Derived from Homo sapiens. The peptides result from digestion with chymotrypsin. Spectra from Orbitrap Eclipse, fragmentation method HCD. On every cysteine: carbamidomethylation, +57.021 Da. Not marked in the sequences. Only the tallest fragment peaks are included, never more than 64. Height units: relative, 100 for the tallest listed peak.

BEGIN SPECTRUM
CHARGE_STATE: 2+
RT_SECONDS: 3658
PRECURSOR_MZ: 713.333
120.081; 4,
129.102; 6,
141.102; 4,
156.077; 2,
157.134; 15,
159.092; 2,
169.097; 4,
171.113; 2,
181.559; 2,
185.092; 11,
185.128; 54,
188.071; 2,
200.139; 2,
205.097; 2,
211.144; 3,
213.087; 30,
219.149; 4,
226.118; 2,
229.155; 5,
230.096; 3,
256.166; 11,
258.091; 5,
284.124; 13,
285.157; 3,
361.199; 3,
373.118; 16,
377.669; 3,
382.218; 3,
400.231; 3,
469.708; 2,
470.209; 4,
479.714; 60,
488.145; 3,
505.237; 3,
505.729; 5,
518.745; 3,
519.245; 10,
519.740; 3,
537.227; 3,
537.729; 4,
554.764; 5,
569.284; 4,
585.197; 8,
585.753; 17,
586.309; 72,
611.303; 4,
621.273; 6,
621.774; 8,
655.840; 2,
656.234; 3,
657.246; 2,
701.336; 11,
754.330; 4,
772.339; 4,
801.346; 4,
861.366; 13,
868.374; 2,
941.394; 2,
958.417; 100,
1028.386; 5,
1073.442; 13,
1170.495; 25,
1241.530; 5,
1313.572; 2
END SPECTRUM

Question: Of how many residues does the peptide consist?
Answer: The peptide is 12 residues long.

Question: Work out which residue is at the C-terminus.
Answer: Tryptophan, symbol W.

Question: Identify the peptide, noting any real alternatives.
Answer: LAAPDPCDPQRW
Reliability: confident

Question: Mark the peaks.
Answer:
141.102: internal AP-CO
157.134: a2
159.092: Imm-W
169.097: internal AP
185.092: internal PD-CO
185.128: b2
205.097: y1
213.087: internal PD
226.118: internal PQ
230.096: internal PC-CO
256.166: b3
258.091: internal PC
284.124: internal APD
361.199: y2
373.118: internal DPC
382.218: internal PQR
479.714: y7++
488.145: internal DPCD
537.227: y8++
537.729: y8++ M+1
569.284: y4-NH3
585.197: internal PDPCD
585.753: y9++
586.309: y4
621.273: y10++
621.774: y10++ M+1
701.336: y5
754.330: internal PCDPQR
861.366: y6
941.394: y7-NH3
958.417: y7
1073.442: y8
1170.495: y9
1241.530: y10

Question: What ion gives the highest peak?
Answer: That peak, m/z 958.417, is y7: the last 7 residues (PCDPQRW), charge 1+.

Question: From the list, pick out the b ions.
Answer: b2 and b3.